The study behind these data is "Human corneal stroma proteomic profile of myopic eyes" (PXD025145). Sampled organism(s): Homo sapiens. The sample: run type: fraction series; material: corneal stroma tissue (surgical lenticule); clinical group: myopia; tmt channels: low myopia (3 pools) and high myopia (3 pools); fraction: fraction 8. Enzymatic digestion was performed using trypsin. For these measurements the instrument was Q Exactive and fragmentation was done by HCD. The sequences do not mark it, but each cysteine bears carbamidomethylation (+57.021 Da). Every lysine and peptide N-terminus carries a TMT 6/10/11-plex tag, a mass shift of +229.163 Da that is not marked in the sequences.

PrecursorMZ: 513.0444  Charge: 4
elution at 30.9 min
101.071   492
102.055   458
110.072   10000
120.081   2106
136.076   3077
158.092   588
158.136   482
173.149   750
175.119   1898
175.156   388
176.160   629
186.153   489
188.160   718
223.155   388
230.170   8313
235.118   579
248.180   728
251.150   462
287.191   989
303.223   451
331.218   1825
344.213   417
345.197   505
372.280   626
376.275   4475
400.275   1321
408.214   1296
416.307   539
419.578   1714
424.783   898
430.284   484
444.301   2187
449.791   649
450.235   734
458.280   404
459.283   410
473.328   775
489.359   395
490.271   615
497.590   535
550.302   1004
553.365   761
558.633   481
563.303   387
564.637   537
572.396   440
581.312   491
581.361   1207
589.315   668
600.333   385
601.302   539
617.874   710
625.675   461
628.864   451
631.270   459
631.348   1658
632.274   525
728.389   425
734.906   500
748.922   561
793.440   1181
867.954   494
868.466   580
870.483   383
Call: TLHPDLGTDKDK and a sodium ion in place of a proton (+21.982 Da), position not fixed by the fragments
Confidence in the match: 0.90
From protein: L-lactate dehydrogenase A chain (LDHA, P00338)
Neutral mass: 2048.148 Da
Ion assignments: y_1 (376.28); y_3++ (424.78); y_7++ (617.87); y_9++ (734.91); y_9+++ (490.27); b_1 (331.22); b_2 (444.30); b_3 (581.36); b_5++ (408.21); b_9++ (601.30); b_11+++ (558.63); a_1 (303.22); a_2 (416.31); a_3 (553.37); imm. H (110.07); cleaved tag (230.17)